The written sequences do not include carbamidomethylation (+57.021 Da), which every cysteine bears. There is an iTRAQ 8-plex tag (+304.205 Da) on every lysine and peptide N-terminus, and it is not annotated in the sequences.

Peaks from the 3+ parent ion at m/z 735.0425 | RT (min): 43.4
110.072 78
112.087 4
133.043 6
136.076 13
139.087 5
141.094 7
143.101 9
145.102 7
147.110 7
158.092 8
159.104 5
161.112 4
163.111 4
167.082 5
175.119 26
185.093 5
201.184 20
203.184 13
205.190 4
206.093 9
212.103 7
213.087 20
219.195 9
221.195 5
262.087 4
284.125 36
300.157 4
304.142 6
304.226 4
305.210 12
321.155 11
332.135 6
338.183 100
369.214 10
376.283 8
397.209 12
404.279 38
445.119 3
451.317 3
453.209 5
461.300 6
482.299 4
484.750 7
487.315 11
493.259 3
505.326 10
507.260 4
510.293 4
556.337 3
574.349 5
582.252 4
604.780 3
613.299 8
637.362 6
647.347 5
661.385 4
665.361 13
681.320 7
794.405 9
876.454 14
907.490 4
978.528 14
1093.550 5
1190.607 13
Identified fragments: 338.183 y2, 110.072 H immonium, 404.279 b1, 284.125 int. PDA, 175.119 y1, 213.087 int. PD, 876.454 b5, 978.528 y8, 1190.607 y10, 136.076 Y immonium, 665.361 b3, 305.210 cleaved tag, 397.209 int. PDAI, 487.315 b2-18, 321.155 y2-17, 505.326 b2, 794.405 y6, 613.299 b8^2+, 376.283 a1, 158.092 y1-17, 212.103 int. PN, 681.320 y5, 637.362 a3, 133.043 C(cam) immonium, 453.209 y3, 1093.550 y9, 185.093 int. PD-28, 647.347 b3-18, 510.293 int. PDAIL, 262.087 int. TC, 300.157 int. DAI, 507.260 b6^2+, 907.490 y7, 112.087 R-17 immonium, 582.252 y4, 604.780 b8-17^2+
Proposed sequence: VTCPNHPDAILVEDYR, confident, 99%
Mods: only the fixed ones | Precursor mass error: +0.5 ppm | Intensity explained: 75% | Bond coverage: 14 of 15 | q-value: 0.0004 | Protein match: Transcription initiation factor IIB (Gtf2b, P62916) | Precursor neutral mass: 2202.106 Da | Residues whose order the peaks leave open: P4-N5

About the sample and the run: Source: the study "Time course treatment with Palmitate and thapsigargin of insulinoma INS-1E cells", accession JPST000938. Species sampled: Rattus rattus. The sample: material: INS-1E insulinoma cells; strain: INS-1E. Proteins were proteolysed with trypsin. Spectra from LTQ Orbitrap Velos, fragmentation method HCD.